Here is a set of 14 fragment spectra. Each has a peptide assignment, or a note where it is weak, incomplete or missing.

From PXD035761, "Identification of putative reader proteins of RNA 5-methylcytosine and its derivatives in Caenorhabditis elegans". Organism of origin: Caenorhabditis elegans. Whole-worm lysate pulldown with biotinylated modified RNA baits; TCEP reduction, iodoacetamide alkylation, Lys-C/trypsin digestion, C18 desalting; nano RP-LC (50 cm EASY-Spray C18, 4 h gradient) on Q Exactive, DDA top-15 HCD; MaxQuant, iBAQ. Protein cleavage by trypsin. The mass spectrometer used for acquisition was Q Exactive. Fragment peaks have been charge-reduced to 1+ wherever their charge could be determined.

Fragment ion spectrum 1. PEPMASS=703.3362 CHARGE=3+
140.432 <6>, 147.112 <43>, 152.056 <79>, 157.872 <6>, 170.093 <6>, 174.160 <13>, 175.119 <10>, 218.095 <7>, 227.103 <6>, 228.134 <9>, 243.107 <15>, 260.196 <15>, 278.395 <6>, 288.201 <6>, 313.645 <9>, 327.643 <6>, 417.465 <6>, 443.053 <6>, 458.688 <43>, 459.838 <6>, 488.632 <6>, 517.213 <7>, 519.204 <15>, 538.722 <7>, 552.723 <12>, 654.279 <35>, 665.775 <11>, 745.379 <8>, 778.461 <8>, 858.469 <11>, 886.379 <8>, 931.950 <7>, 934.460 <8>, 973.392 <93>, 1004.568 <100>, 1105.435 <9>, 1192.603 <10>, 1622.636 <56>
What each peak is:
mz,ion
147.112,y1
260.196,y2
778.461,y6
1004.568,y8
931.950,y15(2+)
517.213,b4
654.279,b5
327.643,b5(2+)
458.688,b7(2+)
973.392,b8
552.723,b9(2+)
665.775,b11(2+)
1622.636,b13
218.095,a2
227.103,int PE
519.204,int PEYE
745.379,int PEYELL
Peptide call: NMDRHFN(deam)GMPEYELLIK
Probability: 0.98
Calculated monoisotopic mass: 2106.9867 Da | Error: +0.0 ppm | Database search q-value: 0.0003 | Observed mass: 2106.987 Da

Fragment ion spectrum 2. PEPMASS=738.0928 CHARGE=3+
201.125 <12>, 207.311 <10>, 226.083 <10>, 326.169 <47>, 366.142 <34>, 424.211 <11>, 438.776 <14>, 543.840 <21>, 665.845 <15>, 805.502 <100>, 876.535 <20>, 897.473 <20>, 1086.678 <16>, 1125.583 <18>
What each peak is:
mz,ion
805.502,y7
876.535,y8
438.776,y8(2+)
1086.678,y10
543.840,y10(2+)
897.473,b8
1125.583,b10
326.169,int LDP
Peptide call: N(deam)AIRVDNLLDPIAPVHAILR isolated at M+1
Probability: 0.30
Runners-up: NAIRVDN(deam)LLDPIAPVHAILR isolated at M+1 (prob. 0.25)
Observed mass: 2211.257 Da (M+1 peak)

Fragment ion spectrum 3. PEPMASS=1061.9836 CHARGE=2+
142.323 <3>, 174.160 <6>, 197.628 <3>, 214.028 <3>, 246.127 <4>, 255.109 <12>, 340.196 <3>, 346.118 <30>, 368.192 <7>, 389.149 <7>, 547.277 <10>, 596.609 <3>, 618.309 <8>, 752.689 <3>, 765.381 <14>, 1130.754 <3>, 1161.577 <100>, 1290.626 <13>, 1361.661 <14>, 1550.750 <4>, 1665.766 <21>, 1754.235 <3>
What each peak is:
mz,ion
547.277,y5
618.309,y6
765.381,y7
1161.577,y11
1290.626,y12
1361.661,y13
346.118,b3
389.149,int C(cam)ID
Peptide call: ANC(cam)IDSTAEPEAVFAGEVN(deam)K
Probability: 0.85
Calculated monoisotopic mass: 2121.9525 Da | Error: +0.1 ppm | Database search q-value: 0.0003 | Observed mass: 2121.953 Da

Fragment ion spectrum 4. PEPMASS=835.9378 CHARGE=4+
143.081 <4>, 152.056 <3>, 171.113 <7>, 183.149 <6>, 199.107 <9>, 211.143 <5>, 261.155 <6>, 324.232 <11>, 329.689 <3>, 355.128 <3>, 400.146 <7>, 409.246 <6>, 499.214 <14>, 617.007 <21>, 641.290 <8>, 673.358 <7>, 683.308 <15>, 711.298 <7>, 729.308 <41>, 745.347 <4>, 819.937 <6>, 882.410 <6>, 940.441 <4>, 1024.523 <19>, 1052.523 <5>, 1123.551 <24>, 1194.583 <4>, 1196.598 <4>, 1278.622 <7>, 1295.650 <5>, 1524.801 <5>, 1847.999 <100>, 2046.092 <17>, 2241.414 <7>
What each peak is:
mz,ion
261.155,y2
673.358,y6
1196.598,y11
1847.999,y17
2046.092,y19
400.146,b4
499.214,b5
745.347,b7
882.410,b8
1052.523,b10
1123.551,b11
1194.583,b12
1295.650,b13
1278.622,b13-NH3
143.081,a2
1024.523,a10
171.113,int GI
183.149,int PL-CO
199.107,int TP
211.143,int PL
409.246,int PTPL
Peptide call: (+26)-SGDNVFVHGIAATPTPLLQSLSEHAVANNLNK
Probability: 0.40
Observed mass: 3339.722 Da

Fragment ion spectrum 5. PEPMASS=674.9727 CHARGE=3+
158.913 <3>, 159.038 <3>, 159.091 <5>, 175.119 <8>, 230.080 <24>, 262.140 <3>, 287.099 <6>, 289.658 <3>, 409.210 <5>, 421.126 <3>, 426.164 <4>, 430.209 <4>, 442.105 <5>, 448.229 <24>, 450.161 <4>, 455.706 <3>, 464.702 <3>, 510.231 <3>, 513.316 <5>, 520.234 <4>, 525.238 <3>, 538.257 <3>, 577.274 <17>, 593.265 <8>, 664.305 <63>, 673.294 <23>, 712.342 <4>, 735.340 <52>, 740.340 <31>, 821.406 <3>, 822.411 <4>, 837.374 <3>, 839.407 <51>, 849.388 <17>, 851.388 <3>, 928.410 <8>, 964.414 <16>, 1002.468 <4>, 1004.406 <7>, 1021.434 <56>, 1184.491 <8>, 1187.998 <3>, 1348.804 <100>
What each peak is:
mz,ion
175.119,y1
448.229,y3
577.274,y4
664.305,y5
735.340,y6
849.388,y7
964.414,y8
1021.434,y9
1184.491,y10
430.209,b3
593.265,b4
740.340,b5
839.407,b6
1002.468,b7
1004.406,y9-NH3
821.406,b6-H2O
712.342,a5
287.099,int GN(deam)N
426.164,int DYF
450.161,int YGN(deam)N
525.238,int DYFV
159.091,Imm-W
Peptide call: KWDYFVYGN(deam)NASESWR
Probability: 0.90
Runners-up: KWDYFVYGNN(deam)ASESWR (prob. 0.10)
Calculated monoisotopic mass: 2021.8908 Da | Error: +2.7 ppm | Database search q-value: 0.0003 | Observed mass: 2021.896 Da

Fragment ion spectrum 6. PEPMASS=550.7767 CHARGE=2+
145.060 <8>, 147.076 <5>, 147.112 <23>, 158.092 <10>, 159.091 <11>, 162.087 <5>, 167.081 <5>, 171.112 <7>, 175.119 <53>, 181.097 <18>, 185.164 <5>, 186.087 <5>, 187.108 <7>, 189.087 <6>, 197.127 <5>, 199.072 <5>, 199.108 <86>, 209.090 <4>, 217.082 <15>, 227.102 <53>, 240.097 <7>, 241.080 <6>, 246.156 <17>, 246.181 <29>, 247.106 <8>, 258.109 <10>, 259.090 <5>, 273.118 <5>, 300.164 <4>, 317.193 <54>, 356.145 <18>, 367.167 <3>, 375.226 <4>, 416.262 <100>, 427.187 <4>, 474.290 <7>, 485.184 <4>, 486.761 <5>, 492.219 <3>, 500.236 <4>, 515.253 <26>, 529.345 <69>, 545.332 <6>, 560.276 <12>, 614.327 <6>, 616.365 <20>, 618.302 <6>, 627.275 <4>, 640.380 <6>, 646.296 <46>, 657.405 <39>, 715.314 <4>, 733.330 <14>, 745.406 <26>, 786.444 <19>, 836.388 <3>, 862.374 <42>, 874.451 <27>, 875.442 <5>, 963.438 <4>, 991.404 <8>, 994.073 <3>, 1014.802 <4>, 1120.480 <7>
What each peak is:
mz,ion
147.112,y1
246.181,y2
375.226,y3
474.290,y4
545.332,y5
616.365,y6
745.406,y7
874.451,y8
227.102,b2
356.145,b3
485.184,b4
209.090,b2-H2O
199.108,a2
Peptide call: (+26)-EAEEAAVEVK
Probability: 0.85
Calculated monoisotopic mass: 1099.5397 Da | Error: -0.8 ppm | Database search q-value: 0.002 | Observed mass: 1099.539 Da

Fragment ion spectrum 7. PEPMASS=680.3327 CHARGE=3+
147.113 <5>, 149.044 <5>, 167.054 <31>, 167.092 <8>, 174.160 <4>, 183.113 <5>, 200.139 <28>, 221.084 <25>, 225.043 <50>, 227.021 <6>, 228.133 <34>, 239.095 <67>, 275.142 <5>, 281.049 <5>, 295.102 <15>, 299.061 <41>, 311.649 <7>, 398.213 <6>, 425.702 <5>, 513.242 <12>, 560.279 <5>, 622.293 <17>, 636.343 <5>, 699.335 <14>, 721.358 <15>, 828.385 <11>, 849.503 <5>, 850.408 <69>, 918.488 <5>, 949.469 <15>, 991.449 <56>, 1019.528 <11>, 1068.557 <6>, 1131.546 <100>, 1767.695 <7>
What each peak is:
mz,ion
147.113,y1
398.213,y3
513.242,y4
699.335,y6
828.385,y7
991.449,y8
622.293,b5
311.649,b5(2+)
721.358,b6
850.408,b7
425.702,b7(2+)
949.469,b8
Peptide call: HQINEVEVVYESVDGH(cam)K
Probability: 0.70
Observed mass: 2037.976 Da

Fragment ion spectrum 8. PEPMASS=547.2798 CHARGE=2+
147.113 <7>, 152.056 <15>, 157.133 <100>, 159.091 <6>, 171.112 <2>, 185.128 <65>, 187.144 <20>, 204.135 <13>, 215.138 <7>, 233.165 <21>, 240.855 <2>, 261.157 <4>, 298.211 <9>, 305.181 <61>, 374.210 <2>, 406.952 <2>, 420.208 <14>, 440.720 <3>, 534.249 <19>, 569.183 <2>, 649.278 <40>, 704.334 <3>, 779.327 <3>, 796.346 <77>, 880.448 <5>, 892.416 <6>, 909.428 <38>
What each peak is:
mz,ion
147.113,y1
204.135,y2
305.181,y3
420.208,y4
534.249,y5
649.278,y6
796.346,y7
909.428,y8
185.128,b2
298.211,b3
779.327,y7-NH3
157.133,a2
233.165,int LF-CO
261.157,int LF
Peptide call: ALLFDNN(deam)TGK
Probability: 0.98
Calculated monoisotopic mass: 1092.5451 Da | Error: -0.1 ppm | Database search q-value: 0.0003 | Observed mass: 1092.545 Da

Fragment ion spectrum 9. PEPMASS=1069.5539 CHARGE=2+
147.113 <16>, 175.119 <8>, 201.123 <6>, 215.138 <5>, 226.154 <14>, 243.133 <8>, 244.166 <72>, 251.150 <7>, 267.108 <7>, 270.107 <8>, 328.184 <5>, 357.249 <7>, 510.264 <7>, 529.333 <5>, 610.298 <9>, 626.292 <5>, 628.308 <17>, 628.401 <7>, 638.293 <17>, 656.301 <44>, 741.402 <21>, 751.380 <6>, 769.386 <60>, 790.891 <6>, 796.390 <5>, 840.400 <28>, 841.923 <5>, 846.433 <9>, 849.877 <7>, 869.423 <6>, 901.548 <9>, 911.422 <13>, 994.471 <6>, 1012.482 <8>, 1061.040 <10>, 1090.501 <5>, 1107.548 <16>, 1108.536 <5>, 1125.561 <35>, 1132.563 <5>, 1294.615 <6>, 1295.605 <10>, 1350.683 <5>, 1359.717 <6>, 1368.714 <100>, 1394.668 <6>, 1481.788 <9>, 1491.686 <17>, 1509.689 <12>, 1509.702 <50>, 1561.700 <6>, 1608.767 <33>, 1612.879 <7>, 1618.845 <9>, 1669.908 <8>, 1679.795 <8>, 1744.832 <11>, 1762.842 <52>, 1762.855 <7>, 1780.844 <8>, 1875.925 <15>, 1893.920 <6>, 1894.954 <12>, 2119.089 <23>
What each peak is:
mz,ion
147.113,y1
244.166,y2
357.249,y3
529.333,y5
628.401,y6
1368.714,y12
1481.788,y13
741.402,y13(2+)
1618.845,y14
1894.954,y16
243.133,b2
656.301,b5
769.386,b6
1295.605,b10
1394.668,b11
1509.702,b12
1608.767,b13
1679.795,b14
840.400,b14(2+)
1780.844,b15
1893.920,b16
226.154,y2-H2O
1350.683,y12-H2O
638.293,b5-H2O
751.380,b6-H2O
1491.686,b12-H2O
1762.842,b15-H2O
1875.925,b16-H2O
215.138,a2
628.308,a5
251.150,int HL
267.108,int EH
626.292,int PHEYV
Peptide call: ELFEHLPHEYVDVATLPK isolated at M+1
Probability: 0.99
Calculated monoisotopic mass: 2136.0892 Da | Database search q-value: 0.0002 | Observed mass: 2137.093 Da (M+1 peak)

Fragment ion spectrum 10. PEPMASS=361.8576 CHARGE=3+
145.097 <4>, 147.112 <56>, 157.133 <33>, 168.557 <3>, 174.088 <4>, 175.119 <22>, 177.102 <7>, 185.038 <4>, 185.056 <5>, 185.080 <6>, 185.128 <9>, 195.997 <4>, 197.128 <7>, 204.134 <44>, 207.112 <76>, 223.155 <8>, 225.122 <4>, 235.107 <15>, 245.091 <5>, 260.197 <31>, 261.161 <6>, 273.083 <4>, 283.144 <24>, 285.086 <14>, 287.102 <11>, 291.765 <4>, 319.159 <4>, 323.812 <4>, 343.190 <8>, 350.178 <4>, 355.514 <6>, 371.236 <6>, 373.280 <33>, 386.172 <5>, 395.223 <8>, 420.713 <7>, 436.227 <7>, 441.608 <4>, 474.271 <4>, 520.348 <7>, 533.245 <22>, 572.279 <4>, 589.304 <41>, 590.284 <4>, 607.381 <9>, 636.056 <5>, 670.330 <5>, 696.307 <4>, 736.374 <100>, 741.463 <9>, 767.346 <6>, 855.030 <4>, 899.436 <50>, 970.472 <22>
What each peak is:
mz,ion
147.112,y1
204.134,y2
319.159,y3
589.304,y5
736.374,y6
899.436,y7
970.472,y8
185.128,b2
572.279,y5-NH3
157.133,a2
207.112,int AY-CO
235.107,int AY
533.245,int FNRN(deam)
Peptide call: IAYFNRN(deam)GK
Probability: 0.98
Calculated monoisotopic mass: 1082.5509 Da | Error: +0.1 ppm | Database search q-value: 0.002 | Observed mass: 1082.551 Da

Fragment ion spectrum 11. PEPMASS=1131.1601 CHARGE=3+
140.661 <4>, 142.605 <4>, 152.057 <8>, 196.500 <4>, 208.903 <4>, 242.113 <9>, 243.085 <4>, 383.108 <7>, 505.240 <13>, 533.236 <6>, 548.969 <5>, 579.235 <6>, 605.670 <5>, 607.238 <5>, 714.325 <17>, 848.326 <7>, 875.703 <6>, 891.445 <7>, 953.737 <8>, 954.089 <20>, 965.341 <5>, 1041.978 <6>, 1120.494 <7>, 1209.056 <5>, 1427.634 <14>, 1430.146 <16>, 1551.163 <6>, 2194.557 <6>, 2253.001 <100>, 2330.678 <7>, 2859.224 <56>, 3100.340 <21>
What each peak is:
mz,ion
891.445,y9
1120.494,y12
1427.634,y15
714.325,y15(2+)
1041.978,y22(2+)
2253.001,y24
2859.224,y30
1430.146,y30(2+)
3100.340,y33
533.236,b6
505.240,a6
242.113,int P(ox)GA
607.238,int P(ox)GTDGY
Peptide call: AGYP(ox)GAP(ox)GTDGYP(ox)GPP(ox)GLSGMP(ox)GHGGDQGFQGAAGR
Probability: 0.30
Runners-up: AGYP(ox)GAP(ox)GTDGYP(ox)GPPGLSGM(ox)P(ox)GHGGDQGFQGAAGR (prob. 0.05)
Observed mass: 3390.458 Da

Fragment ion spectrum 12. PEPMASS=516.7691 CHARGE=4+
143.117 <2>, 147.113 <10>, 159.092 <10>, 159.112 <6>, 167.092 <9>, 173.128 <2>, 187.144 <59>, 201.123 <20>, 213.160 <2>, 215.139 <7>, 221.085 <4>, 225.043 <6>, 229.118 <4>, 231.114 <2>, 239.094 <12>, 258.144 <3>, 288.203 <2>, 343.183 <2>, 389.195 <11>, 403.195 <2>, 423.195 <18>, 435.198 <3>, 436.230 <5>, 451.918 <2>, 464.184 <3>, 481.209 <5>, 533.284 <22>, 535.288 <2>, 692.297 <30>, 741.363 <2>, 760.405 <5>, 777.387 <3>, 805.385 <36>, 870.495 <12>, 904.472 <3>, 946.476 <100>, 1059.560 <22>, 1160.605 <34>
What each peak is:
mz,ion
147.113,y1
760.405,y6
946.476,y8
1059.560,y9
1160.605,y10
229.118,b2
423.195,b3
692.297,b6
805.385,b7
403.195,b7(2+)
436.230,y7-H2O(2+)
201.123,a2
777.387,a7
187.144,int TI-CO
213.160,int LV
215.139,int TI
464.184,int H(cam)PGD
Peptide call: DIH(cam)PGDLVTIGEC(cam)RPLSK
Probability: 0.70
Observed mass: 2063.047 Da

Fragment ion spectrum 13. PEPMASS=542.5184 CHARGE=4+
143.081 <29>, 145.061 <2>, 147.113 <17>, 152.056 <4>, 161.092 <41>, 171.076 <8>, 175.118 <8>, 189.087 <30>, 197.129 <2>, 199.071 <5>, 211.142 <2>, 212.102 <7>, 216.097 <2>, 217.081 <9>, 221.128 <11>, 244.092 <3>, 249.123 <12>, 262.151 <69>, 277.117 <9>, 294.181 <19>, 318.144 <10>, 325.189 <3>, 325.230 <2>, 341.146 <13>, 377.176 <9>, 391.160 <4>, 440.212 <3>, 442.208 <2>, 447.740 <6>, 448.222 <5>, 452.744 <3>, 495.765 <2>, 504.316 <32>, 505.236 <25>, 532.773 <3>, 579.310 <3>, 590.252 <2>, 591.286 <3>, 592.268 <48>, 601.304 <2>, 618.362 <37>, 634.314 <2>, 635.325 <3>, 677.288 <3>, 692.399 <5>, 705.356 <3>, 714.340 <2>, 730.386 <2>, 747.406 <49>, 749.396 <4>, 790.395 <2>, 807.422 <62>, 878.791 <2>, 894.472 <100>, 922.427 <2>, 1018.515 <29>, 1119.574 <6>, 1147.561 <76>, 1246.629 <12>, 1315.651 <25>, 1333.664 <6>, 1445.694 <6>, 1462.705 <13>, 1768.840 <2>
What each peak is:
mz,ion
175.118,y1
262.151,y2
377.176,y3
505.236,y5
592.268,y6
705.356,y7
579.310,b4
692.399,b5
807.422,b6
452.744,b7(2+)
1018.515,b8
1147.561,b9
1246.629,b10
1333.664,b11
1462.705,b12
216.097,y4-NH3(2+)
790.395,b6-NH3
1315.651,b11-H2O
1445.694,b12-NH3
1119.574,a9
145.061,int SG
189.087,int SE-CO
199.071,int SE-H2O
212.102,int PN
217.081,int SE
244.092,int NE
341.146,int PNE
440.212,int LDPN
Peptide call: HRVWLDPNEVSEISGAN(deam)SR
Probability: 0.99
Calculated monoisotopic mass: 2166.0454 Da | Error: -0.4 ppm | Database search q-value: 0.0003 | Observed mass: 2166.044 Da

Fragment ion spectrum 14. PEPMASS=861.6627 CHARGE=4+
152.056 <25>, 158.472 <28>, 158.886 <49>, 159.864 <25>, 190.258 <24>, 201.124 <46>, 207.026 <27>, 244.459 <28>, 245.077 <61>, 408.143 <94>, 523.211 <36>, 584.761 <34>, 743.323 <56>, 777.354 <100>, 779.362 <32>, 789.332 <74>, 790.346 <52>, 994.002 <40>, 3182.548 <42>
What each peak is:
mz,ion
777.354,y6
245.077,b2
408.143,b3
Peptide call: DEYIGGAFLNC(cam)ITVPHQPLDPNNVDMQVER isolated at M+2
Probability: 0.60
Observed mass: 3442.622 Da (M+2 peak)